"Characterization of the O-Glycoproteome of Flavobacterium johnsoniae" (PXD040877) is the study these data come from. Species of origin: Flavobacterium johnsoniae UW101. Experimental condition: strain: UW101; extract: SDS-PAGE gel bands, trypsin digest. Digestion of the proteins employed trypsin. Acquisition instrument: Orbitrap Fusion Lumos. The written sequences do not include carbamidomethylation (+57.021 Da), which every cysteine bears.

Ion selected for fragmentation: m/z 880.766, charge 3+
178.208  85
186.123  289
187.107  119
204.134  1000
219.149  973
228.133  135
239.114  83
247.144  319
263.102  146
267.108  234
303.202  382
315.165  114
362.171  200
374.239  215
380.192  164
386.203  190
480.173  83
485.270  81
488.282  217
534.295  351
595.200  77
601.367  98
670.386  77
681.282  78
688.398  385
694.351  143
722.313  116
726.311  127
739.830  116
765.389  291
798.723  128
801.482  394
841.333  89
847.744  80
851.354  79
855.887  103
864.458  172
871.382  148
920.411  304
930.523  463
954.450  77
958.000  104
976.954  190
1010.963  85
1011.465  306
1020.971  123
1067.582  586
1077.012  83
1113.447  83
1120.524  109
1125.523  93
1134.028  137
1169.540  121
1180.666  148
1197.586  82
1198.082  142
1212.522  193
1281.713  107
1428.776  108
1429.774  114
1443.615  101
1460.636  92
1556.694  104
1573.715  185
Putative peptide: VFDSNYDKNEFTIHEISLNAVGK
Estimated confidence: 99%
Mods: none
Molecular formula: C118H178N30O39
Calculated mass: 2639.2867 Da
Matched intensity: 84%
Bonds covered: 17 of 22
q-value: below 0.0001
Taxon: Flavobacterium johnsoniae
Order not shown by the fragments: S4-Y6, K8-E10, G22-K23
Ion assignments:
ion	m/z
y2	204.134
a2	219.149
y10	1067.582
y9	930.523
y8	801.482
y7	688.398
y3	303.202
y10 2+	534.295
b2	247.144
b17-H2O 2+	1011.465
b15 2+	920.411
y2-H2O	186.123
HE internal	267.108
y5	488.282
y4	374.239
b3	362.171
b10	1212.522
SLNA internal	386.203
b16 2+	976.954
b13	1573.715
IHE internal	380.192
y11	1180.666
FD internal	263.102
y21 2+ iso1	1198.082
b19 2+	1134.028
LN internal	228.133
y21 3+	798.723
b6	726.311
y2-NH3	187.107
y13 iso1	1429.774
SLN internal	315.165
y13	1428.776
y12	1281.713
y17 2+	958.000
b13-NH3	1556.694
b14 2+	855.887
b12-NH3	1443.615
y6	601.367
b19-NH3 2+	1125.523
b12	1460.636
b7	841.333
b18 2+	1077.012
HE-CO internal	239.114
DSNY internal	480.173
y21 2+	1197.586
y22 3+	847.744
y7-H2O	670.386